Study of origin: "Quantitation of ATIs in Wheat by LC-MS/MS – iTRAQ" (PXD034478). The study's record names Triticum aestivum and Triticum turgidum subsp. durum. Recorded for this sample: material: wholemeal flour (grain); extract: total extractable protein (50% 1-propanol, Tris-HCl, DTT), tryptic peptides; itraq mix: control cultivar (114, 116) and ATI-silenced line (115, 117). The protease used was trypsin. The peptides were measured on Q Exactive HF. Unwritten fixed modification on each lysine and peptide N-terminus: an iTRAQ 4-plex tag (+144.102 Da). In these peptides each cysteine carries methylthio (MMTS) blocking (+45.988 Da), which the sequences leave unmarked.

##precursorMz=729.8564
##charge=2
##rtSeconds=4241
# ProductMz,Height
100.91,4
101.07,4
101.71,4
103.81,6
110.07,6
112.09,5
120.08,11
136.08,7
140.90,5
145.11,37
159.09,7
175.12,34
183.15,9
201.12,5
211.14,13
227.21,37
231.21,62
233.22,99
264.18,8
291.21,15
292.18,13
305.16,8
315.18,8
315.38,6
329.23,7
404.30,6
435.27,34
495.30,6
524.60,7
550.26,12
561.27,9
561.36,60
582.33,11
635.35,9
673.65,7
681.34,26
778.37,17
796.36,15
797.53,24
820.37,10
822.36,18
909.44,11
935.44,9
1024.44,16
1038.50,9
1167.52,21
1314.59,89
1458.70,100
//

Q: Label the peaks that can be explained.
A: 175.12 y1; 435.27 y3; 681.34 y5; 796.36 y6; 909.44 y7; 1038.50 y8; 1167.52 y9; 292.18 b1; 550.26 b3; 778.37 b5; 1024.44 b7; 305.16 y2-NH3; 264.18 a1; 1458.70 precursor; 112.09 imm R-NH3; 120.08 imm F; 145.11 whole tag

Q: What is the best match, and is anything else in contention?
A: {"FEELN[+0.9840]MDLFR": "99%"}

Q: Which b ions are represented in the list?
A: b1, b3, b5 and b7.

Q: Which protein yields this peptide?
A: Heat shock cognate 70 kDa protein (TRITD_4Av1G045040, A0A9R0S7P5, Triticum turgidum), residues 421 to 430; it is shared, with other genes numbering 41.